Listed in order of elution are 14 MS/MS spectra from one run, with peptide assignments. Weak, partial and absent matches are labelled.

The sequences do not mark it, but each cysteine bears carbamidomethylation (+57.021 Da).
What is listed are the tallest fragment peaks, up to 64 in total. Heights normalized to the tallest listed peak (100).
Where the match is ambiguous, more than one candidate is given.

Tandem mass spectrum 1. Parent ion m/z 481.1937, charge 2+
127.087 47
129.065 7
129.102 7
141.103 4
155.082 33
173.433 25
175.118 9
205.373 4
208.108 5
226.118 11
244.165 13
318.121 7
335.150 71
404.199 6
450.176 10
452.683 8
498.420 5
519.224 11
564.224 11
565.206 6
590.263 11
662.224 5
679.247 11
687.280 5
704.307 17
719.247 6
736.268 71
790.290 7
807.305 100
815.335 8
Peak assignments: y1 = 175.118 | y2 = 335.150 | y3 = 450.176 | y4 = 565.206 | y5 = 679.247 | y6 = 736.268 | y7 = 807.305 | y8++ = 452.683 | b2 = 155.082 | b3 = 226.118 | y2-NH3 = 318.121 | y5-NH3 = 662.224 | y6-NH3 = 719.247 | b3-H2O = 208.108 | a2 = 127.087 | AG internal = 129.065
Proposed sequence: GPAGNN(+0.98)DCR
Confidence: likely, 80%
Next best: GPAGN(+0.98)NDCR - long shot, 15%
Positional isomers that this scan does not fully resolve.
Protein's organism: Mus musculus

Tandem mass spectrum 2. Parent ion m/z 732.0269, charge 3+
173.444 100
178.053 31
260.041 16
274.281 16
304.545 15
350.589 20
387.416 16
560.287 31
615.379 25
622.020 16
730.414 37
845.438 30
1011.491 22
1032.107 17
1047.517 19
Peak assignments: y5 = 615.379 | y6 = 730.414 | y7 = 845.438 | y9 = 1047.517 | PPVEH internal = 560.287
Proposed sequence: SSPPVEHPAGTSTTDN(+0.98)DVIIR
Confidence: toss-up, 60%
Next best: none in contention

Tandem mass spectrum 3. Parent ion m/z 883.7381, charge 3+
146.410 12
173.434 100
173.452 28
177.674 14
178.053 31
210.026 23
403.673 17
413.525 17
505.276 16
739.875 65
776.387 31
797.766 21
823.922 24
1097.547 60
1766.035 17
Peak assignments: y8 = 776.387 | y11 = 1097.547 | y15++ = 739.875 | y17++ = 823.922
Proposed sequence: GSGEN(+0.98)GGWEQPAPGVQPSHPATMASAK
Confidence: toss-up, 55%
Next best: none in contention

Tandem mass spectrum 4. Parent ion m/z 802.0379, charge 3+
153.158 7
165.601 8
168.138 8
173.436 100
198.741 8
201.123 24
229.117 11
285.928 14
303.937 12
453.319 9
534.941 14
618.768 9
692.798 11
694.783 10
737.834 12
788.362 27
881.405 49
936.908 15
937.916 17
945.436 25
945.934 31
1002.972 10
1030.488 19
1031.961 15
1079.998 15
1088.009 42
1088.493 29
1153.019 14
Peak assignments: y11++ = 737.834 | y12++ = 788.362 | y13++ = 881.405 | y14++ = 945.436 | y16++ = 1030.488 | y17++ = 1088.009 | b2 = 229.117 | y14-NH3++ = 936.908 | a2 = 201.123 | y14++ isotope = 945.934
Proposed sequence: VEN(+0.98)GIQWTCQQNDICRPQR with an M+1 precursor
Confidence: very likely, 90%
Next best: none in contention
Modified residues: deamidation on N3 | Residues the ladder does not order: V1-E2, G4-I5, C9-R19

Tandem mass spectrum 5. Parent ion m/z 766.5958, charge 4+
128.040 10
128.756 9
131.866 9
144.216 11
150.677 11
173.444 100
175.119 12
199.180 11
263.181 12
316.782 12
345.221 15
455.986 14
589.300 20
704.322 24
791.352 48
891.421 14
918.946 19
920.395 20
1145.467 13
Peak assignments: y1 = 175.119 | y3 = 345.221 | y5 = 589.300 | y6 = 704.322 | y7 = 791.352 | y8 = 920.395 | a2 = 199.180
Proposed sequence: ILDELDKEDSTHDSLSQESESDEDGIR with an M+1 precursor
Confidence: toss-up, 60%
Next best: none in contention

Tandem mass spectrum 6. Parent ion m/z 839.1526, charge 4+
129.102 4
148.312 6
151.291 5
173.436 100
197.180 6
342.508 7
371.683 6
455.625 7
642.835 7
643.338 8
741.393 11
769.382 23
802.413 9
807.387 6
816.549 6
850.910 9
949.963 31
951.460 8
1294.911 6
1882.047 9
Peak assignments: y7 = 802.413 | y14++ = 807.387 | y15++ = 850.910 | y17++ = 949.963 | b7 = 769.382 | y1-H2O = 129.102 | a7 = 741.393
Proposed sequence: DRGETPLPDSEGSIPTSPEAEEKQPMGEIQK with an M+1 precursor
Confidence: toss-up, 60%
Next best: none in contention

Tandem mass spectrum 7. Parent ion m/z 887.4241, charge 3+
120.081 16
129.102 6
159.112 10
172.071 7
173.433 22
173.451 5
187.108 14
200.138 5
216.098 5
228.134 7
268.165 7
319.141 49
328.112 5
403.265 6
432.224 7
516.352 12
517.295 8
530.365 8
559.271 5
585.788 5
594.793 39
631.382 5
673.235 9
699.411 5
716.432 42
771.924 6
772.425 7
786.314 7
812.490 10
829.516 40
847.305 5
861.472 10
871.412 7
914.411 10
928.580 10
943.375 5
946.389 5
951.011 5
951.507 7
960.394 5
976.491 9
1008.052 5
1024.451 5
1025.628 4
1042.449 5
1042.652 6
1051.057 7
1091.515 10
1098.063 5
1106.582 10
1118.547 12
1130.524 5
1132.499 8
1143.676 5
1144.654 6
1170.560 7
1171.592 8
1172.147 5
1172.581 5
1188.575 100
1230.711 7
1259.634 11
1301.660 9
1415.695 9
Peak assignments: y3 = 403.265 | y4 = 516.352 | y5 = 631.382 | y7 = 861.472 | y8 = 976.491 | y9 = 1091.515 | y10 = 1188.575 | y10++ = 594.793 | y11 = 1301.660 | y12 = 1415.695 | y20++ = 1130.524 | b2 = 187.108 | b6 = 559.271 | y1-H2O = 129.102 | y10-H2O = 1170.560 | y10-H2O++ = 585.788 | b3-H2O = 268.165 | a2 = 159.112 | PDD internal = 328.112 | PDDTED internal = 673.235
Proposed sequence: VSVN(+0.98)GTDQSENINIPDDTEDLKQK
Confidence: very likely, 95%
Next best: none in contention
Modified residues: deamidation on N4 | Error: +1.7 ppm | Protein's organism: Mus musculus | Residues the ladder does not order: V1-S2, V3-N4, G5-T6, D7-I12, T18-E19, K22-K24

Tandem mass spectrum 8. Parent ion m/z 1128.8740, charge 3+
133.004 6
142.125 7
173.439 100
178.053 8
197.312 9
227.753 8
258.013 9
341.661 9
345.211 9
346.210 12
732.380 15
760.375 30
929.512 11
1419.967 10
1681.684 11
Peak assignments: y3 = 346.210 | y8 = 929.512 | b7 = 760.375 | a7 = 732.380
Proposed sequence: HDHLSGIPEEQEGPEDSEGNVVVEQVVQAQK with an M+1 precursor
Confidence: toss-up, 60%
Next best: none in contention

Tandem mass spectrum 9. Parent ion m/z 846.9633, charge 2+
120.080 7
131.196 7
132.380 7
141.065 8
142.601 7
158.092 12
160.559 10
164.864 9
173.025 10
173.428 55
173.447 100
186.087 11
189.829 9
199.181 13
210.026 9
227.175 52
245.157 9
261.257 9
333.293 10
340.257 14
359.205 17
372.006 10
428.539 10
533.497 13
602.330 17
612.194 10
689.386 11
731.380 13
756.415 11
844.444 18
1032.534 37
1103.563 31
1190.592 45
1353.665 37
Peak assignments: y3 = 359.205 | y11 = 1103.563 | y12 = 1190.592 | y13 = 1353.665 | b2 = 227.175 | b3 = 340.257 | y1-NH3 = 158.092 | a2 = 199.181
Proposed sequence: LLIYSGSTLQ(+0.98)SGIPSR
Confidence: likely, 75%
Next best: none in contention

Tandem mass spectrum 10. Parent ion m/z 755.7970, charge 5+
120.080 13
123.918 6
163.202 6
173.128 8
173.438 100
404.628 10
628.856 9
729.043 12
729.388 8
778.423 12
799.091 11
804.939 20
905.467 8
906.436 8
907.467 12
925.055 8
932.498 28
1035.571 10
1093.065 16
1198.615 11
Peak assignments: y6 = 778.423 | y7 = 907.467 | y8 = 1035.571 | y13++ = 804.939 | y16++ = 932.498 | y19++ = 1093.065 | y19+++ = 729.043 | y21+++ = 799.091 | imm(F) = 120.080
Proposed sequence: LQNAVYSELNVFPLPSHPSAPPEHLKEPLVYMR with an M+2 precursor
Confidence: toss-up, 50%
Next best: LQN(+0.98)AVYSELNVFPLPSHPSAPPEHLKEPLVYMR with an M+1 precursor - long shot, 5%
The 1 Da shift has two readings: isotope or deamidation.

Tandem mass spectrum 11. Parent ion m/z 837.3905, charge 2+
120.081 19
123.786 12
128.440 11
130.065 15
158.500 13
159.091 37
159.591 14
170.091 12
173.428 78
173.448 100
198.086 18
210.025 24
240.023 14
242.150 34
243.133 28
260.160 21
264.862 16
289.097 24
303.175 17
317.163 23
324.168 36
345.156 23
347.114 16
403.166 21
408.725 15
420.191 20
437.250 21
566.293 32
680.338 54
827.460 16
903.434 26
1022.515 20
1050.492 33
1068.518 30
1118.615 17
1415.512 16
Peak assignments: y2 = 260.160 | y3 = 420.191 | b3 = 324.168 | b4 = 437.250 | b5 = 566.293 | b6 = 680.338 | b10 = 1068.518 | y2-H2O = 242.150 | y2-NH3 = 243.133 | y3-NH3 = 403.166 | b9-H2O = 903.434 | b10-H2O = 1050.492 | CQ internal = 289.097 | WC internal = 347.114 | imm(F) = 120.081 | imm(W) = 159.091
Proposed sequence: VSHIENPGSFWCQL
Confidence: near certain, 99%
Next best: none in contention
Modified residues: only the fixed ones | Error: -0.2 ppm | Protein's organism: Mus musculus | Residues the ladder does not order: V1-H3, P7-F10, Q13-L14

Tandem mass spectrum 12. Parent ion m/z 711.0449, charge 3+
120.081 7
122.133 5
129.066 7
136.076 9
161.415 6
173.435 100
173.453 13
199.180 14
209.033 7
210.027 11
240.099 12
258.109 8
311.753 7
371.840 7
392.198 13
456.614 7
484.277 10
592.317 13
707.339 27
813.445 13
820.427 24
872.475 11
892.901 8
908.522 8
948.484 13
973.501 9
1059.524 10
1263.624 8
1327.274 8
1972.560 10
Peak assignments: y3 = 392.198 | y5 = 592.317 | y6 = 707.339 | y7 = 820.427 | y8 = 948.484 | b4 = 484.277 | b7 = 813.445 | y9-NH3 = 1059.524 | b8-H2O = 908.522 | a2 = 199.180
Proposed sequence: LLQELDTLQQQLDSLNMK with an M+1 precursor
Confidence: very likely, 90%
Next best: none in contention
Modified residues: none | Protein's organism: Mus musculus | Residues the ladder does not order: L1-E4, L5-T7, L8-Q10, S14-L15, N16-K18

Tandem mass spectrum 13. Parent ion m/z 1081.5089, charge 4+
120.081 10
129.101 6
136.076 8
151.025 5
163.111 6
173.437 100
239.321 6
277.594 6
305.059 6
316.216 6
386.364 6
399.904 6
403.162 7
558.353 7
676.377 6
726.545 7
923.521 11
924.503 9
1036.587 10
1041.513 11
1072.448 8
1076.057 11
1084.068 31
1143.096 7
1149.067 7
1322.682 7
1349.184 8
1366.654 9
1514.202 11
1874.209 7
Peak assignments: y8 = 923.521 | y9 = 1036.587 | y20++ = 1084.068 | y25++ = 1366.654 | b10 = 1072.448 | imm(F) = 120.081
Proposed sequence: VSEQNDADNVSVM(+15.99)SVSSN(+0.98)FEPFATDDLGNTVIHLDQALAR
Confidence: long shot, 25%
Next best: VSEQNDADNVSVM(+15.99)SVSSNFEPFATDDLGNTVIHLDQALAR with an M+1 precursor - long shot, 25%

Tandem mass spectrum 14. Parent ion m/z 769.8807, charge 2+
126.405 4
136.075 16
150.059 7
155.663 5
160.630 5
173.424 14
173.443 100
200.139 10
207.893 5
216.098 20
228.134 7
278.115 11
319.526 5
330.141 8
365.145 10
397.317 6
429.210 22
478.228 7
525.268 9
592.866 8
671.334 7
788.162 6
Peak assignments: y1 = 150.059 | b2 = 216.098 | b3 = 330.141 | b4 = 429.210 | b6 = 671.334 | b5-NH3 = 525.268 | SYN internal = 365.145 | LSYN internal = 478.228 | imm(Y) = 136.075
Proposed sequence: NTNVLEQLSYNIM
Confidence: very likely, 90%
Next best: none in contention
Modified residues: none | Error: +1.4 ppm | Protein's organism: Mus musculus | Residues the ladder does not order: N1-T2, L5-E6, Q7-I12

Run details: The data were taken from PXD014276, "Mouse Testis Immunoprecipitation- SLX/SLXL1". Source species: Mus musculus. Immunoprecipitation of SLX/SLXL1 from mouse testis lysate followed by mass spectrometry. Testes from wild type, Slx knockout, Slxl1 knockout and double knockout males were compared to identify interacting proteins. The sample: material: testis lysate; treatment: SLX/SLXL1 antibody immunoprecipitation. The peptides result from digestion with trypsin. Peptide fragmentation: HCD.